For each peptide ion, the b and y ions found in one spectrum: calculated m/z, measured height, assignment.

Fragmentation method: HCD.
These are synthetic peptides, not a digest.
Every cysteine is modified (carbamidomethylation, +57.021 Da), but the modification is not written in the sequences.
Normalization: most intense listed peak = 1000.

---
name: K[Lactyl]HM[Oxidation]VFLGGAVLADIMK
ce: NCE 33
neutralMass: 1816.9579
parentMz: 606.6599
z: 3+
mz_values: [147.113,278.153,338.182,366.181,391.237,479.744,485.218,506.264,515.263,577.301,584.286,690.385,731.354,789.454,844.439,917.512,958.482,974.534,1029.519,1087.618]
intensity_values: [444,188,181,128,155,174,126,107,86,573,368,1000,440,412,168,93,142,478,331,91]
assignment: ["y1","y2","b2","b5^2","y3","b8^2","b3","y4","b9^2","y5","b4","y6","b5","y7","b6","y9","b8","y10","b9","y11"]

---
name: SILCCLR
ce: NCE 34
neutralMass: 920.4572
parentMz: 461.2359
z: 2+
mz_values: [175.119,201.123,288.203,304.636,314.207,361.178,448.234,608.264,721.348,834.432]
intensity_values: [96,180,31,17,9,15,166,576,1000,6]
assignment: ["y1","b2","y2","y4^2","b3","y5^2","y3","y4","y5","y6"]

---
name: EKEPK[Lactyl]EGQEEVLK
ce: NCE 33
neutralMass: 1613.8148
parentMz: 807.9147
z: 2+
mz_values: [147.113,258.145,260.197,359.265,387.187,407.203,488.308,566.298,614.825,617.350,628.786,679.346,684.356,745.409,802.430,813.399,931.473,1127.521,1131.589,1228.642,1256.564,1355.633,1357.685,1468.717]
intensity_values: [243,137,198,73,616,20,79,26,579,48,40,30,19,23,302,37,206,27,92,1000,54,60,169,28]
assignment: ["y1","b2","y2","y3","b3","b6^2","y4","y9^2","y10^2","y5","b10^2","y11^2","b5","y6","y7","b6","y8","b9","y9","y10","b10","b11","y11","b12"]

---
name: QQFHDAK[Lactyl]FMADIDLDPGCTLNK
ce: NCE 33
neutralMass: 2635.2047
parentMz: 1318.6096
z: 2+
mz_values: [147.113,261.156,374.240,475.287,727.316,1847.827]
intensity_values: [570,1000,434,689,711,604]
assignment: ["y1","y2","y3","y4","b6","b15"]